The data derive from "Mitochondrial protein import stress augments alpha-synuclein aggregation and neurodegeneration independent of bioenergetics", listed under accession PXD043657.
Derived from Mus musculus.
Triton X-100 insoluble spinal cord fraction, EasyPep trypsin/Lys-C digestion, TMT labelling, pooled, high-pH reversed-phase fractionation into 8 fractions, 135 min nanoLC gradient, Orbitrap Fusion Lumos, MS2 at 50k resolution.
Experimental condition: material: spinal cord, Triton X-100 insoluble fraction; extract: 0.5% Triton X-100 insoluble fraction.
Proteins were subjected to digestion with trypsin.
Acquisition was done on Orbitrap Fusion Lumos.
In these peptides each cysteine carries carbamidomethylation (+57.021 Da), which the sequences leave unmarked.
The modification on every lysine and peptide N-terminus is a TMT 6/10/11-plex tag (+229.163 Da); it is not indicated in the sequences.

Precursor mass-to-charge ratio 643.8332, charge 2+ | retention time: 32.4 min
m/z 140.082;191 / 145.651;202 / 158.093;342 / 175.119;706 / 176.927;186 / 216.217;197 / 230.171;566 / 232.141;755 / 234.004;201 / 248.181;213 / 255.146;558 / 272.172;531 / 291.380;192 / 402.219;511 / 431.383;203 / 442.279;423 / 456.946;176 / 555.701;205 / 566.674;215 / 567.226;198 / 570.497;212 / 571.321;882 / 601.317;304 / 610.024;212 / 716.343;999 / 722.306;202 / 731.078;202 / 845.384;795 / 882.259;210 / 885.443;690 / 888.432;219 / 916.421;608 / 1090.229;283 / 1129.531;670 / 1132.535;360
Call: GDAGADEAVPR
Match probability: 0.99
Share of listed intensity explained: 60%
Cleavages seen: 7 of 10
Source protein: DOMON domain-containing protein FRRS1L (Frrs1l, B1AXV0)
Species: Mus musculus
Precursor neutral mass: 1285.652 Da
Peak identities:
716.343	b6+
571.321	y5+
845.384	b7+
175.119	y1+
885.443	y9+
916.421	b8+
230.171	tag ion
255.146	y2-NH3+
272.172	y2+
402.219	b2+
442.279	y4+
158.093	y1-NH3+
601.317	b5+
888.432	a8+